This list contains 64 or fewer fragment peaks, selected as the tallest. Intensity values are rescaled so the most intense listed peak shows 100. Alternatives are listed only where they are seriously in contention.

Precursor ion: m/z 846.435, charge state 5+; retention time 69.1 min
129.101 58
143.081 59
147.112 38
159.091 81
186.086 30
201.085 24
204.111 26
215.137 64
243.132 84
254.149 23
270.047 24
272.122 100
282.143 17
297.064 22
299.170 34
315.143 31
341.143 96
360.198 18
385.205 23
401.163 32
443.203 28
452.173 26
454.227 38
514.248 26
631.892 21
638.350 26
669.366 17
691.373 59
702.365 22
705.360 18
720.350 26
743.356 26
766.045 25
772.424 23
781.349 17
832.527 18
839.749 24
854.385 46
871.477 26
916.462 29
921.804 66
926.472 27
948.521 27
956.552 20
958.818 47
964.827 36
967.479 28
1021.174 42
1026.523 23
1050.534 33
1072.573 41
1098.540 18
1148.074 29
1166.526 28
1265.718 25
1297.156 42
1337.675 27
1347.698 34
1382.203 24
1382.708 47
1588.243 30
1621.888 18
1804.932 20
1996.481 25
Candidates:
- AAELEPDQLLAWQGLANLYEKYNHINAKDDLPGVYQK, probable
Share of listed intensity explained: 48%
Protein: Superkiller complex protein 3 (SKIC3, Q6PGP7)
Position in protein: 66-102
Protein's organism: Homo sapiens
Order not shown by the fragments: P6-Q8, L10-A11, G14-L15, A16-L18, Y19-I25, N26-L31, P32-Q36
Annotated peaks:
129.101 58 y1-H2O
143.081 59 b2
147.112 38 y1
159.091 81 imm. W
186.086 30 none
201.085 24 none
204.111 26 none
215.137 64 none
243.132 84 none
254.149 23 internal-PGV
270.047 24 none
272.122 100 b3
282.143 17 none
297.064 22 none
299.170 34 internal-QGL
315.143 31 none
341.143 96 internal-PDQ
360.198 18 none
385.205 23 b4
401.163 32 none
443.203 28 internal-AWQG
452.173 26 none
454.227 38 internal-PDQL
514.248 26 b5
631.892 21 none
638.350 26 internal-PDQLLA
669.366 17 none
691.373 59 y6
702.365 22 none
705.360 18 none
720.350 26 none
743.356 26 none
766.045 25 none
772.424 23 none
781.349 17 none
832.527 18 none
839.749 24 none
854.385 46 b8
871.477 26 none
916.462 29 none
921.804 66 y24³⁺
926.472 27 none
948.521 27 none
956.552 20 none
958.818 47 none
964.827 36 none
967.479 28 b9
1021.174 42 none
1026.523 23 y26³⁺
1050.534 33 none
1072.573 41 none
1098.540 18 none
1148.074 29 y19²⁺
1166.526 28 none
1265.718 25 none
1297.156 42 y22²⁺
1337.675 27 b12
1347.698 34 y12
1382.203 24 y24²⁺
1382.708 47 y24²⁺ iso1
1588.243 30 none
1621.888 18 none
1804.932 20 none
1996.481 25 none

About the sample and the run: The sample material stems from Homo sapiens. Sample details: clinical group: histologically normal; time: fetal; material: heart; extract: basic reversed-phase peptide fractionation; method: basic reversed-phase fractionation, LTQ Orbitrap Elite; fraction: 19. The proteins underwent trypsin digestion. Fragmentation: HCD.